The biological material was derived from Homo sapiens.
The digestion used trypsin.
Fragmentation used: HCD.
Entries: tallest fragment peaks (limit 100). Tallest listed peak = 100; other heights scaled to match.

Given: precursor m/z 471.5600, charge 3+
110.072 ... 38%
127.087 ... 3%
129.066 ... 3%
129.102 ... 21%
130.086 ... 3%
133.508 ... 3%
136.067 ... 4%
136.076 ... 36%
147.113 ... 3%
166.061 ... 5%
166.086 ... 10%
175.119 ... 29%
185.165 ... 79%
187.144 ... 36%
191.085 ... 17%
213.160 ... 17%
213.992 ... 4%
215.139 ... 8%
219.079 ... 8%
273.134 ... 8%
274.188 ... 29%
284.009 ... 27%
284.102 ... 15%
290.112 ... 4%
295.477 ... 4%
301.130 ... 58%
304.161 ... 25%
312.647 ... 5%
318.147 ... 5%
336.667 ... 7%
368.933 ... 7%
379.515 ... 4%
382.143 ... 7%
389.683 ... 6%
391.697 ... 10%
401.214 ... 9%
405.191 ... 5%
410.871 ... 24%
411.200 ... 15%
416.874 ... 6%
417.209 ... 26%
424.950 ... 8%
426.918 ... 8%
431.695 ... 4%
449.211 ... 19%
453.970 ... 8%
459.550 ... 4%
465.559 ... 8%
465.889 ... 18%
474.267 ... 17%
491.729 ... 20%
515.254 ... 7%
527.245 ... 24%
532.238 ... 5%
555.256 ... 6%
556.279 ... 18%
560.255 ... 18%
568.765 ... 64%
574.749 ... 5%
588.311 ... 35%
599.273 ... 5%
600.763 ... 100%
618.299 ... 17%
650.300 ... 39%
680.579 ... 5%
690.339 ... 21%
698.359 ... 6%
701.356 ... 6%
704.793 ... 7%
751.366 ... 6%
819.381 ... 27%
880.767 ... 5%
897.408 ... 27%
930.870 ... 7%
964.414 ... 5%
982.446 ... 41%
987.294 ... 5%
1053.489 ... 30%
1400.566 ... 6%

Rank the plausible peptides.
LVM(+15.99)AYEEKEER
Confidence: 90%

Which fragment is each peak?
175.12 (y1); 304.16 (y2); 690.34 (y5); 819.38 (y6); 982.45 (y7); 491.73 (y7^2); 1053.49 (y8); 527.25 (y8^2); 600.76 (y9^2); 650.30 (y10^2); 213.16 (b2); 555.26 (b9^2); 336.67 (y5-18^2); 568.77 (y9-64^2); 618.30 (y10-64^2); 185.17 (a2); 465.56 (p-18^3); 465.89 (p-17^3); 191.09 (internal M(+15.99)A-28); 219.08 (internal M(+15.99)A); 318.15 (internal VM(+15.99)A); 382.14 (internal M(+15.99)AY); 136.08 (imm. Y)

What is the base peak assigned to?
m/z 600.763, ion y9^2, the last 9 residues (MAYEEKEER), charge 2+.